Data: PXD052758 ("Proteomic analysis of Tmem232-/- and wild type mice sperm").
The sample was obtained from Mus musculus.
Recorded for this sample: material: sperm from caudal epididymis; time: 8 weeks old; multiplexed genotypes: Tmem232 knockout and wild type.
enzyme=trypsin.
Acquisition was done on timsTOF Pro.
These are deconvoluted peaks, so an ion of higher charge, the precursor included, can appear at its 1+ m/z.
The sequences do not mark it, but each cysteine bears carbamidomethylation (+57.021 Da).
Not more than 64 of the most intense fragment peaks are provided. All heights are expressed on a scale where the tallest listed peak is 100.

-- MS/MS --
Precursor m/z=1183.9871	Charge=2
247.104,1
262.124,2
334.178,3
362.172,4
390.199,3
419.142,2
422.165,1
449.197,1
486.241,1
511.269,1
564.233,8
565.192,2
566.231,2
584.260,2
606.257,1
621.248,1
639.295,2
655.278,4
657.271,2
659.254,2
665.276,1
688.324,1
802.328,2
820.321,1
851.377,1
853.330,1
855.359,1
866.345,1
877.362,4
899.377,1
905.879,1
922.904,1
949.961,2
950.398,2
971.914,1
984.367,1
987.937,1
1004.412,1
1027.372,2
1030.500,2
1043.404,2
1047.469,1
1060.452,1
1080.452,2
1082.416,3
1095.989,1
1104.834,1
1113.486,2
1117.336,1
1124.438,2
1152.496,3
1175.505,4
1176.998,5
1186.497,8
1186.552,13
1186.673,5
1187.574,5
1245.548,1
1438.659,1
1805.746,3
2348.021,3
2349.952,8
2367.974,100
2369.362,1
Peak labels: 334.18: a3, 362.17: b3, 449.20: b4, 564.23: b5, 639.30: y5, 855.36: y7, 877.36: b8
Best match: M(+15.99)TLSDPSEMDELM(+15.99)SEEAYEK
Confidence: possible
Runners-up: M(+15.99)TLSDPSEM(+15.99)DELMSEEAYEK (unlikely)
Positional isomers that this scan does not fully resolve.
Source protein: Glycine cleavage system H protein, mitochondrial (Gcsh, Q91WK5)
Location: 144-163
Organism: Mus musculus